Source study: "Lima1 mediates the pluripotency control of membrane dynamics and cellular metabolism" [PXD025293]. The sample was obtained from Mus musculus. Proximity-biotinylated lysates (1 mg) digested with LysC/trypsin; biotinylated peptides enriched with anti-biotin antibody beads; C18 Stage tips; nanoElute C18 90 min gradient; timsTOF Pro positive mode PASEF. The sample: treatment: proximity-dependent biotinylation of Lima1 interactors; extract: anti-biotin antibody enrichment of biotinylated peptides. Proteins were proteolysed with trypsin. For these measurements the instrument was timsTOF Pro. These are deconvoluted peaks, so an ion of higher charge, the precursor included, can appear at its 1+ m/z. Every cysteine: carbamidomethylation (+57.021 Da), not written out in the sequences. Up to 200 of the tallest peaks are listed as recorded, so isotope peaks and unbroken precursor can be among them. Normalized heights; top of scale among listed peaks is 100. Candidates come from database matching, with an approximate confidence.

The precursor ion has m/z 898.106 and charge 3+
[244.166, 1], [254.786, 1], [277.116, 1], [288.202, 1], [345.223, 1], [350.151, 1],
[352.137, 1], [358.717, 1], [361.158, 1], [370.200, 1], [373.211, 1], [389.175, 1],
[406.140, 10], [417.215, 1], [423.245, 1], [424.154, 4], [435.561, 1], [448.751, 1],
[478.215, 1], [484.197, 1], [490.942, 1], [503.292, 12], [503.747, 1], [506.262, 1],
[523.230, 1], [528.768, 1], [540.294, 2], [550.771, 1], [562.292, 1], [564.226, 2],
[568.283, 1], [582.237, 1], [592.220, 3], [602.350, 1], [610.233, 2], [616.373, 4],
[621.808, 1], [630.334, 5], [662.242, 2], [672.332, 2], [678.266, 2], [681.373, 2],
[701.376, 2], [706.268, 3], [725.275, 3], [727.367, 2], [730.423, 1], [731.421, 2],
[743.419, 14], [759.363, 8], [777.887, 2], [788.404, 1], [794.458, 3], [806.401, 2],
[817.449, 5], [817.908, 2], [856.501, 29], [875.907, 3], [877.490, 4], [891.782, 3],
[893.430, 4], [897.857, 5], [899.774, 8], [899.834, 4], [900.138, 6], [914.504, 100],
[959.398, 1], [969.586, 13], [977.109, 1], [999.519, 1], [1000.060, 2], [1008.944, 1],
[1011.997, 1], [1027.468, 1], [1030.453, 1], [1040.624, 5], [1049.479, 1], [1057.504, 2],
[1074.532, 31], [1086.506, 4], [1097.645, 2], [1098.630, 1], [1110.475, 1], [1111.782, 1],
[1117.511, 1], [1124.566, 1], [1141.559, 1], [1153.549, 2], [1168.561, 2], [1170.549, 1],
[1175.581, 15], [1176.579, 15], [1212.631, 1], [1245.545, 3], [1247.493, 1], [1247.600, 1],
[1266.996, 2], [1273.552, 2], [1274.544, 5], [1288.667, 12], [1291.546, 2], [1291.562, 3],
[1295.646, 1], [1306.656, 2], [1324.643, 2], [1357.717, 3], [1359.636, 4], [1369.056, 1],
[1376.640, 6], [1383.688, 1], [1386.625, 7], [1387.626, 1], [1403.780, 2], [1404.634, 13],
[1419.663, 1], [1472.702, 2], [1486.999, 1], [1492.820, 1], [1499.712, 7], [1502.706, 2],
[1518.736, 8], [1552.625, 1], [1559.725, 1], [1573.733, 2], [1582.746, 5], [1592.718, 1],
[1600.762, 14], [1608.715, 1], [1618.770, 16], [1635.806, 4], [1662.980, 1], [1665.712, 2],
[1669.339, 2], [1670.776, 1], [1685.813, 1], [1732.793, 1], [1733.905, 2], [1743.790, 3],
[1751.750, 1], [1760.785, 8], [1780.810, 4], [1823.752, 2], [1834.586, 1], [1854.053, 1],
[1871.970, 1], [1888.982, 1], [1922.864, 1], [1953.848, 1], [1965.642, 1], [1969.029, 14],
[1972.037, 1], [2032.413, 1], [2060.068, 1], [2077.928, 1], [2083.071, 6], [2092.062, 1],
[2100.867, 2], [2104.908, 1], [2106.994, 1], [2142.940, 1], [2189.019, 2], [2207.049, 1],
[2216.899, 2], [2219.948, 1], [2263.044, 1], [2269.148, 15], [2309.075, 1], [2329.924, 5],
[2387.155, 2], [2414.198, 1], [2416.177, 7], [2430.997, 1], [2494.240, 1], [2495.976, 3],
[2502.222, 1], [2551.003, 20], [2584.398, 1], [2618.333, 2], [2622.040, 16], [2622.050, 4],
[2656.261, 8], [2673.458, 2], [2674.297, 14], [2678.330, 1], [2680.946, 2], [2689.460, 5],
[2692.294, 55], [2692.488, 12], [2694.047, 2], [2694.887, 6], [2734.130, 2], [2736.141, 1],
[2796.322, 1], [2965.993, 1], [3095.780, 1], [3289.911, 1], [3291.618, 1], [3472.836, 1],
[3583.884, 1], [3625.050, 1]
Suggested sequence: EFM[+15.9949]WNPHLGYILTCPSNLGTGLR (firm, 99%)
PTMs: oxidation on M3 | Theoretical neutral mass: 2691.2938 Da | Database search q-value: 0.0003 | Peptide ends: one end was not made by the enzyme
Assigned peaks:
y9 914.504
precursor 2692.294
y10 1074.532
b13 1618.770
y11 1175.581
y20 2269.148
y11 iso1 1176.579
y18 1969.029
b13-H2O 1600.762
b11 1404.634
y5 503.292
y12 1288.667
b3-H2O 406.140
b12++ 759.363
b14-H2O 1760.785
b11-H2O 1386.625
y21 2416.177
b12-H2O 1499.712
a11 1376.640
y19 2083.071
y8 817.449
b3 424.154
b18-H2O++ 1086.506
y6 616.373
b10 1291.562
b5-H2O 706.268
b4-H2O 592.220
b10-H2O 1273.552
int(PHLGYI) 681.373
y10-NH3 1057.504
y13++ 701.376
b4 610.233
y7 730.423
b9-H2O 1110.475
b2 277.116
y10-H2O++ 528.768
y9-H2O++ 448.751
y3 345.223
a4 582.237
b17-NH3++ 1030.453
b11-H2O iso1 1387.626
int(PHLGY) 568.283
y17 1871.970
y2 288.202